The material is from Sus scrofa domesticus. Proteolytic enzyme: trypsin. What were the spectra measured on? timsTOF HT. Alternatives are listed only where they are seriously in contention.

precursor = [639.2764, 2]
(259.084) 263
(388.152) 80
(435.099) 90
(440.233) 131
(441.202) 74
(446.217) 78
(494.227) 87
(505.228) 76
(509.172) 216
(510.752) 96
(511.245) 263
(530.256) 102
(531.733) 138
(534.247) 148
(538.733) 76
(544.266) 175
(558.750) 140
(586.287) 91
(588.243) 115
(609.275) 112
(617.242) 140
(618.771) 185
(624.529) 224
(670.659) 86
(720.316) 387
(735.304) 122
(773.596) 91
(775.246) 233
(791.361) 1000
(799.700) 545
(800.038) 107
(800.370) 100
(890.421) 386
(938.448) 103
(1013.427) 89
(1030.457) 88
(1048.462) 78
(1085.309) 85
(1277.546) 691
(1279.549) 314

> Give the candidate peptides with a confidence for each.
EEEVAGEAKSGGD [0.99]

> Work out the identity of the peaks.
  259.08 b2
  534.25 y6
  544.27 b11++
  720.32 y8
  791.36 y9
  890.42 y10
  1013.43 b10-NH3
  1030.46 b10
  1277.55 precursor

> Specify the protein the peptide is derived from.
Gamma-synuclein (A0A4X1VGJ5), residues 152 to 164.

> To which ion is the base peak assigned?
m/z 791.361 is due to y9, that is, the last 9 residues (AGEAKSGGD), charge 1+.

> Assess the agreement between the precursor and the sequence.
Taking 639.2782 as the calculated m/z, the error equals -2.9 ppm.

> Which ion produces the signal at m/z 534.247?
The m/z 534.247 peak is y6, meaning the last 6 residues (AKSGGD), charge 1+.